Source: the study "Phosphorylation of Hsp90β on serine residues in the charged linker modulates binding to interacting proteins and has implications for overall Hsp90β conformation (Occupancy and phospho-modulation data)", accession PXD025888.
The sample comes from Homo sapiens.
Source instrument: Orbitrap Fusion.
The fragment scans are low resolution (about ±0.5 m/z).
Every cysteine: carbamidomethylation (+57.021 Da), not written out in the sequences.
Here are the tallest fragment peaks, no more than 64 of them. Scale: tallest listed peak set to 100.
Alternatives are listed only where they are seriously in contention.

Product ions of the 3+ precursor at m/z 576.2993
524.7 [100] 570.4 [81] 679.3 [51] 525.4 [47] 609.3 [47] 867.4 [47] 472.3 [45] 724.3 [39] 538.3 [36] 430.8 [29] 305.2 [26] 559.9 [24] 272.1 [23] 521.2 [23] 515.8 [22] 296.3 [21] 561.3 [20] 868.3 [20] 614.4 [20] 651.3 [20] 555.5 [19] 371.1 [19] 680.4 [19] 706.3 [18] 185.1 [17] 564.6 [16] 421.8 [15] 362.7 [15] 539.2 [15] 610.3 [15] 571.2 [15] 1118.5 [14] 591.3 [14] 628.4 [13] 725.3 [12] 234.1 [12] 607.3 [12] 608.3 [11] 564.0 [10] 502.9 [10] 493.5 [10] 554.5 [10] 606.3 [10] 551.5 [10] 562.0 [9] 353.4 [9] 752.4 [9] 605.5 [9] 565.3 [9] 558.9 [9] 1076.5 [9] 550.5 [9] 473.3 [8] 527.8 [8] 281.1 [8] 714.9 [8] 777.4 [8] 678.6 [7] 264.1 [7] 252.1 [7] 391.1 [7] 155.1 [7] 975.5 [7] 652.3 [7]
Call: NR(+10.01)QEITDK(+8.01)DHTVSR(+10.01) (confidence 0.99)
Elemental formula: C50[13C]18H115N15[15N]10O26 | Bonds covered: 10 of 13 | Protein: Rho-associated protein kinase 1 (ROCK1, Q13464) | Residues: 927-940 | Taxon: Homo sapiens
Peaks accounted for:
mz,ion
185.1,y1
272.1,y2
371.1,y3
472.3,y4
609.3,y5
305.2,y5++
724.3,y6
362.7,y6++
430.8,y7++
975.5,y8
1076.5,y9
281.1,b2
651.3,b5
752.4,b6
867.4,b7
1118.5,b9
559.9,b9++
628.4,b10++
679.3,b11++
591.3,y5-H2O
706.3,y6-H2O
714.9,y12-H2O++
264.1,b2-NH3
391.1,b3-H2O
521.2,b4-NH3
493.5,b8-H2O++
538.3,b4 or y13+++
570.4,prec-H2O+++
473.3,y4 iso1
610.3,y5 iso1
652.3,b5 iso1
725.3,y6 iso1
868.3,b7 iso1